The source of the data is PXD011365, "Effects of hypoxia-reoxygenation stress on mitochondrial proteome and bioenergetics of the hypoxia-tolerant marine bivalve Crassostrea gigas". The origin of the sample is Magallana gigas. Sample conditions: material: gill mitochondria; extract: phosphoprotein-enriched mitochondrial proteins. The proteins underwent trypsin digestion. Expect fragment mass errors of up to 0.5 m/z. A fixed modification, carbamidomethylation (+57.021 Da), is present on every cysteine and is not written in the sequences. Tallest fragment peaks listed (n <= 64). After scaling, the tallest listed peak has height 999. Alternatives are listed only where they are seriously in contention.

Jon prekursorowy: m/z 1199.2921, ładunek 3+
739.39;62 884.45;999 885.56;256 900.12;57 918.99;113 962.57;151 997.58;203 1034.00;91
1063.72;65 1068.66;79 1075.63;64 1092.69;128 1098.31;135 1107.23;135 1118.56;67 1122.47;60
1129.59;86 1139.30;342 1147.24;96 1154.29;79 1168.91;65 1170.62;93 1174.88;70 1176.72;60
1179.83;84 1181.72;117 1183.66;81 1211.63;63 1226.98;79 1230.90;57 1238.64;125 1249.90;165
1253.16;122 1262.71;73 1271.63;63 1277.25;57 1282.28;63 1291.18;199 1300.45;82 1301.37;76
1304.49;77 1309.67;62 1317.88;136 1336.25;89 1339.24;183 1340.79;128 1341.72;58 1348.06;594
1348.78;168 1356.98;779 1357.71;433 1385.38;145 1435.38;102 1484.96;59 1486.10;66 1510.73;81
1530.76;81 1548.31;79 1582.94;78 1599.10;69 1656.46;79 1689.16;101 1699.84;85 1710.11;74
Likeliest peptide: TSLILSLVSEEFPDEVPAKAEEITIPADVTPER
Posterior probability: 0.90
Other possibilities: -
Elemental formula: C160H259N37O56
Calculated monoisotopic mass: 3594.8556 Da
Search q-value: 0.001
Matched peaks:
  884.45 y8
  885.56 y8 M+1
  918.99 y17^2
  997.58 y9
  1139.30 y21^2
  1211.63 y11
  1249.90 b23^2
  1277.25 y23^2
  1291.18 b24-H2O^2
  1300.45 b24^2
  1340.79 y12
  1348.06 b25-H2O^2
  1356.98 b25^2
  1385.38 y25^2